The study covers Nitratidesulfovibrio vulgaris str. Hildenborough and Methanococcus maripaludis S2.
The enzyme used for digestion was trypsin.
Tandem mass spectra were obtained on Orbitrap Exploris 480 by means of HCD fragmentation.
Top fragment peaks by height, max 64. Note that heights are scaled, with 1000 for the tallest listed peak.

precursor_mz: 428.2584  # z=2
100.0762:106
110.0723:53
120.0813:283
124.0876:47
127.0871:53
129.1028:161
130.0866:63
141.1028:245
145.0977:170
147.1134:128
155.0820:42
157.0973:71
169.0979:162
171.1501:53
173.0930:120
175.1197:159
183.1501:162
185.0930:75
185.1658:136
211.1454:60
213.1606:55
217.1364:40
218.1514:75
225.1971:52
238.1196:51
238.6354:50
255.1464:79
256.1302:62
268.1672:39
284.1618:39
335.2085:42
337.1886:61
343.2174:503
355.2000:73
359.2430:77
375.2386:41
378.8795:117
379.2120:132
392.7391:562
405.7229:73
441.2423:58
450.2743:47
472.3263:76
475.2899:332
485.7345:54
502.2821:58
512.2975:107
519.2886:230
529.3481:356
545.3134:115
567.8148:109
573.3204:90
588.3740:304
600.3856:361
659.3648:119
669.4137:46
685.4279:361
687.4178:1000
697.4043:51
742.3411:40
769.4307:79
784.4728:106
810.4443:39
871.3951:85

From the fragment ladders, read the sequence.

The neutral mass calculated from the precursor m/z 428.2584 and charge 2+ is 854.502 Da.

y series, read from the C-terminus, beginning at water plus a proton (19.018):
y1 175.1197: +156.1019 = R
y3 359.2430: +184.1233 = a gap consistent with A + L/I
y4 472.3263: +113.0833 = L/I
y5 529.3481: +57.0218 = G
y6 600.3856: +71.0375 = A
y7 687.4178: +87.0322 = S
y8 784.4728: +97.0550 = P
Delta mass, final y ion to intact peptide (MH+): 71.04 = A

For the b series, read from the N-terminus and start from a proton (1.007):
b2 169.0979: +168.0906 = a gap consistent with A + P
b3 256.1302: +87.0323 = S

That gives APSAGL[184.1233 Da]R; these steps do not settle the rest. Each L may be isoleucine.

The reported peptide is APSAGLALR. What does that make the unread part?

184.1233 Da is AL, whose residues add up to 184.121.
Total: 854.497 Da calculated, 854.502 Da from the precursor.

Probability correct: 99%
What each peak is:
175.1197	y1
359.2430	y3
472.3263	y4
529.3481	y5
600.3856	y6
687.4178	y7
784.4728	y8
392.7391	y8^2
169.0979	b2
256.1302	b3
669.4137	y7-18
335.2085	y7-18^2
238.1196	b3-18
141.1028	a2